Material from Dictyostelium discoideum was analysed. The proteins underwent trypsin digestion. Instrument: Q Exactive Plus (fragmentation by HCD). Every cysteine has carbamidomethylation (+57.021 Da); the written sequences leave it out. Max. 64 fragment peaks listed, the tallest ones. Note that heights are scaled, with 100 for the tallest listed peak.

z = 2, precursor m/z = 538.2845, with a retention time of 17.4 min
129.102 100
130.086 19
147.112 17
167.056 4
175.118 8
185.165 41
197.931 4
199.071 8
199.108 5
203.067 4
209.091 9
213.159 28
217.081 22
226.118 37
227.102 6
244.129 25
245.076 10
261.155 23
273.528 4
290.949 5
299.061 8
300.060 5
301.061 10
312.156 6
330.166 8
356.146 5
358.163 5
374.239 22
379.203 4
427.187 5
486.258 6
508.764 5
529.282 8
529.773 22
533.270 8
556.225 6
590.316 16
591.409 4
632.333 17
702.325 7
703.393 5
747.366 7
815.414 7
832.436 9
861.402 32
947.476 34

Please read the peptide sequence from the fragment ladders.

Converting the precursor at m/z 538.2845 (2+) to neutral mass gives 1074.554 Da.

y-ion ladder, read starting at the C-terminus, from H2O plus a proton (19.018):
y1 147.112: +128.094 = K
y2 261.155: +114.043 = N
y3 374.239: +113.084 = L/I
y5 590.316: +216.077 = possibly D + T, or E + S
y6 703.393: +113.077 = L/I
y7 832.436: +129.043 = E
y8 947.476: +115.040 = D
Subtract the last y ion from the whole peptide (MH+): 128.09 = K

b ladder, read from the N-terminal end, beginning with a proton (1.007):
b2 244.129: +243.122 = possibly D + K, or R + S
b4 486.258: +242.129 = possibly E + L/I, or K + N
b6 702.325: +216.067 = possibly D + T, or E + S
b7 815.414: +113.089 = L/I
Mass difference, last b ion to MH+ minus H2O: 242.14 = possibly E + L/I, or K + N

These steps get as far as KDEL[gap 216.067]LNK, leaving the gaps open. L stands for leucine or isoleucine, which have the same mass.

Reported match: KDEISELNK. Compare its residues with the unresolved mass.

The gap of 216.067 is SE, calculated 216.075.
Total: 1074.556 Da calculated, 1074.554 Da from the precursor.

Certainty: confident
Fragment matches: y1-H2O 129.102, y1-NH3 130.086, y1 147.112, SE-H2O internal 199.071, SE internal 217.081, b2-H2O 226.118, b2-NH3 227.102, b2 244.129, DE internal 245.076, y2 261.155, EIS-H2O internal 312.156, EIS internal 330.166, b3-NH3 356.146, DEI internal 358.163, y3 374.239, b4 486.258, parent-H2O++ 529.282, parent-NH3++ 529.773, y5 590.316, b6 702.325, y6 703.393, b7 815.414, y7 832.436, y8 947.476